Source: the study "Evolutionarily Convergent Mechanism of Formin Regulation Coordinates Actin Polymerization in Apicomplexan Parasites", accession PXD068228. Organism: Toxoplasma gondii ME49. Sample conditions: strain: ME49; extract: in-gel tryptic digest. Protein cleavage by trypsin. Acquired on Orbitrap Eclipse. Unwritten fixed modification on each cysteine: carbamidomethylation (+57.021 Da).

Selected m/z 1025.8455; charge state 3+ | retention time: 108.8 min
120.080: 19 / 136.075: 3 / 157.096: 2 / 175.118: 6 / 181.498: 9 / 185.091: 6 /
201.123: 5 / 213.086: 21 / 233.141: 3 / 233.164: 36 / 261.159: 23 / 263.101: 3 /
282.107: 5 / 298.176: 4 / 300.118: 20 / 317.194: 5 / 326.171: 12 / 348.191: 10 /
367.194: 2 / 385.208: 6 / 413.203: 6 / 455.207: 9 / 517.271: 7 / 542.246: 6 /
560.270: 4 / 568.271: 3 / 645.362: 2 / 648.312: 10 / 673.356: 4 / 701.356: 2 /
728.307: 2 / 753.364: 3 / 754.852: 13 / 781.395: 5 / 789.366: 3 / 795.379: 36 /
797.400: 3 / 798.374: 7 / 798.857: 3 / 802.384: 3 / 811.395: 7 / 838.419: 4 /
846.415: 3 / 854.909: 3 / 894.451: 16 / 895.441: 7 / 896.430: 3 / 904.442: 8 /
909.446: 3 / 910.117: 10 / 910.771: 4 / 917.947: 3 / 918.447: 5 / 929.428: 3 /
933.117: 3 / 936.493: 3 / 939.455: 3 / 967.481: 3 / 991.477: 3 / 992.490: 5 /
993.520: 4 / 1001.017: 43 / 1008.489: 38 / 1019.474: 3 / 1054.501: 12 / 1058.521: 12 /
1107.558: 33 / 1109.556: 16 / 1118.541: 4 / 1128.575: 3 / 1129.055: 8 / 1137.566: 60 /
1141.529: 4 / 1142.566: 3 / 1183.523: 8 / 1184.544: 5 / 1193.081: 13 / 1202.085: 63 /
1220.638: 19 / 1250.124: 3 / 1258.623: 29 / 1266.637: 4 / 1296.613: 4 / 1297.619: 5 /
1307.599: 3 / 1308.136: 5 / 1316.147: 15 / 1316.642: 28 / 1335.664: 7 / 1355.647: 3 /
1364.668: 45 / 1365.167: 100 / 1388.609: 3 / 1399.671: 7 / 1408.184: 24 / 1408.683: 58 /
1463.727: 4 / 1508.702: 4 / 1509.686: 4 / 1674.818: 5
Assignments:
120.080	immonium F
157.096	int. SP-CO
175.118	y1
185.091	int. SP
201.123	int. LS
213.086	int. PD
233.164	a2
261.159	b2
282.107	int. SPD-H2O
298.176	int. LSP
300.118	int. SPD
317.194	y3
326.171	int. PDI
348.191	b3
413.203	int. LSPD
517.271	y5
560.270	b5
568.271	int. PNQDI
645.362	a6
648.312	y6
673.356	b6
701.356	b13²⁺
795.379	y7
894.451	y8
910.117	y25³⁺
1001.017	y18²⁺
1008.489	y9
1058.521	y19²⁺
1107.558	y10
1129.055	y21-NH3²⁺
1137.566	y21²⁺
1193.081	y22-H2O²⁺
1202.085	y22²⁺
1220.638	y11
1250.124	y23-NH3²⁺
1258.623	y23²⁺
1316.147	y24²⁺
1316.642	y24²⁺ M+1
1335.664	y12
1364.668	y25²⁺
1365.167	y25²⁺ M+1
1399.671	y26-NH3²⁺
1408.184	y26²⁺
1408.683	y26²⁺ M+1
1463.727	y13
1674.818	y15
Best hit: FLSPDIEGTDGRLPNQDIVNVFMAEAAR (0.99)
Mods: none
Chemical formula: C134H211N37O44S
Cleavages seen: 20 of 27
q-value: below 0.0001
Organism: Toxoplasma gondii
Measured neutral mass: 3074.515 Da
Order not fixed by the main ion series: F1-L2, G8-T9, G11-L13, P14-N15, A24-E25